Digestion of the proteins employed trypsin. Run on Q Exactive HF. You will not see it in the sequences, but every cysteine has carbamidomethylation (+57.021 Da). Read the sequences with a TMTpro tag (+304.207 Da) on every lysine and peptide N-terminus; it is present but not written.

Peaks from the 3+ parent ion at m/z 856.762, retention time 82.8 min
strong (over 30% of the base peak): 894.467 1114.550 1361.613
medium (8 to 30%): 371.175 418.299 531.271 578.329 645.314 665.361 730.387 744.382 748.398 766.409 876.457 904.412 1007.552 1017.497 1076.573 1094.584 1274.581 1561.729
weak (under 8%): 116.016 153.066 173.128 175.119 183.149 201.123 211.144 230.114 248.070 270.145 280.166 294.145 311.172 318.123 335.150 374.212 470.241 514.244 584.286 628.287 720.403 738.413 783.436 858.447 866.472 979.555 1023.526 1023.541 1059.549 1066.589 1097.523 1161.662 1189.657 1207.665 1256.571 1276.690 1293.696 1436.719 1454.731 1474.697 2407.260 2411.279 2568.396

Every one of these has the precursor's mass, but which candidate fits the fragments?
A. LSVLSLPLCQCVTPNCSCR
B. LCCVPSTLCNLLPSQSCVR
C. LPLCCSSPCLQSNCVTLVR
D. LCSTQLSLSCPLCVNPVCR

Option D: LCSTQLSLSCPLCVNPVCR.

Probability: 99%
Marked peaks: y9 (1114.55); b5 (894.47); y11 (1361.61); b7-H2O (1076.57); y7 (904.41); y10 (1274.58); b6 (1007.55); b4-H2O (748.40); y4 (531.27); b4 (766.41); b7 (1094.58); y5 (645.31); b2 (578.33); y6 (744.38); b3 (665.36); b1 (418.30); b5-H2O (876.46); y8 (1017.50); int CPL (371.18); y13 (1561.73); b8-H2O (1189.66); int PL-CO (183.15); y12 (1474.70); b9-H2O (1276.69); y1 (175.12); a5 (866.47); int LS (201.12); int VNP (311.17); y4-NH3 (514.24); b8 (1207.67); y2 (335.15); y9-NH3 (1097.52); int LS-CO (173.13); a4 (738.41); y5-NH3 (628.29); int PLCVN (584.29); int PL (211.14); b10-H2O (1436.72); y2-NH3 (318.12); int TQ (230.11); int CS (248.07); int PLCV (470.24); a6 (979.56); b10 (1454.73); a7 (1066.59)